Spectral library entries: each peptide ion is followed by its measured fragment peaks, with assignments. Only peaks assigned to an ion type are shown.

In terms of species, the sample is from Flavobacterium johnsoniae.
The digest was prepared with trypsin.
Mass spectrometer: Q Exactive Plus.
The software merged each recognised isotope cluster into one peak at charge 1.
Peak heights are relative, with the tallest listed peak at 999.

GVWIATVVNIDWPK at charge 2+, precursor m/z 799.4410
159.091 | 999 [immonium W]
244.165 | 117 [y2]
343.176 | 398 [b3]
430.245 | 226 [y3]
545.275 | 182 [y4]
772.394 | 169 [y6]
871.463 | 209 [y7]
1071.585 | 310 [y9]
1142.618 | 471 [y10]
Confidence: firm, 99%

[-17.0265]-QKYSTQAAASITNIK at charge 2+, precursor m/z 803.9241
129.102 | 391 [y1-H2O]
136.075 | 424 [immonium Y]
147.112 | 554 [y1]
222.122 | 161 [b2-H2O]
240.134 | 323 [b2]
385.187 | 318 [b3-H2O]
403.198 | 231 [b3]
475.285 | 425 [y4]
490.230 | 999 [b4]
675.403 | 347 [y6]
817.484 | 455 [y8]
861.401 | 163 [b8]
888.511 | 853 [y9]
1204.641 | 333 [y12]
Confidence: firm, 99%

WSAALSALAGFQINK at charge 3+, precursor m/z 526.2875
120.081 | 333 [immonium F]
129.102 | 194 [y1-H2O]
147.113 | 101 [y1]
157.133 | 94 [AL-CO internal]
159.091 | 187 [immonium W]
177.102 | 118 [GF-CO internal]
185.129 | 72 [AL internal]
205.097 | 92 [GF internal]
230.114 | 64 [SAA internal]
244.129 | 60 [y2-NH3]
261.156 | 375 [y2]
276.134 | 187 [FQ internal]
327.145 | 82 [b3-H2O]
333.156 | 298 [GFQ internal]
343.197 | 79 [SAAL internal]
374.240 | 260 [y3]
404.193 | 132 [AGFQ internal]
416.192 | 82 [b4]
485.275 | 96 [y4-NH3]
502.299 | 154 [y4]
529.276 | 71 [b5]
598.299 | 169 [b6-H2O]
616.308 | 66 [b6]
649.367 | 311 [y5]
669.333 | 321 [b7-H2O]
687.348 | 269 [b7]
706.388 | 999 [y6]
777.425 | 881 [y7]
890.509 | 111 [y8]
Confidence: firm, 99%

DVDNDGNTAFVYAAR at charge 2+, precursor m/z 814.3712
120.081 | 117 [immonium F]
136.076 | 150 [immonium Y]
175.119 | 168 [y1]
187.107 | 905 [a2]
215.102 | 375 [b2]
230.077 | 131 [DN internal]
246.156 | 158 [y2]
317.193 | 280 [y3]
330.129 | 163 [b3]
345.103 | 133 [DND internal]
480.256 | 999 [y4]
579.323 | 393 [y5]
726.391 | 841 [y6]
797.427 | 438 [y7]
898.475 | 611 [y8]
1012.519 | 174 [y9]
1069.543 | 900 [y10]
1184.573 | 431 [y11]
1298.608 | 145 [y12]
1413.644 | 159 [y13]
Confidence: firm, 99%